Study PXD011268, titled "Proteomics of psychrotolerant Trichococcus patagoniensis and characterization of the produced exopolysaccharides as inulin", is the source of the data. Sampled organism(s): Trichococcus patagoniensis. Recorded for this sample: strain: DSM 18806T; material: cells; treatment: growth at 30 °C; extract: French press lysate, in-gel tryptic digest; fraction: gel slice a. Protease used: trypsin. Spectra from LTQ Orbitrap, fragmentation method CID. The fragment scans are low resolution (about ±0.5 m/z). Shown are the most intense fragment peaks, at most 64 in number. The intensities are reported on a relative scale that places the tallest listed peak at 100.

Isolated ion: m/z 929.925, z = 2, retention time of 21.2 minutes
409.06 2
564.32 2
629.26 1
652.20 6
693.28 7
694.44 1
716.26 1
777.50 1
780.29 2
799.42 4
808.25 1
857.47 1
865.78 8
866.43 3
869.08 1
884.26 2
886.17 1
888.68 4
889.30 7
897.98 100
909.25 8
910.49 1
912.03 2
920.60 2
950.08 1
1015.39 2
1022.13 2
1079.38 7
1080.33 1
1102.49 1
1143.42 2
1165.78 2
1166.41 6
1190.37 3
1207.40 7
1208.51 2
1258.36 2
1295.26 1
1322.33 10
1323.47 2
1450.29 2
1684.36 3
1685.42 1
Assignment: M[Oxidation]NFKDQGITDEM[Oxidation]LER - 99%
Modified residues: oxidation on M1 and oxidation on M12
Elemental formula: C76H123N21O29S2
Species: Trichococcus patagoniensis
Precursor neutral mass: 1857.835 Da
Residues whose order the peaks leave open: M1-N2, G7-I8, M12-E14
Interpreted peaks: 1322.33 = y11; 909.25 = y7; 1079.38 = y9; 693.28 = y5; 1207.40 = y10; 1166.41 = b10; 652.20 = b5; 799.42 = y13^2+; 1190.37 = y10-NH3; 1684.36 = b14; 564.32 = y4; 780.29 = b6; 409.06 = b3; 1323.47 = y11 13C; 1208.51 = y10 13C; 808.25 = y6; 1685.42 = b14 13C; 694.44 = y5 13C; 1080.33 = y9 13C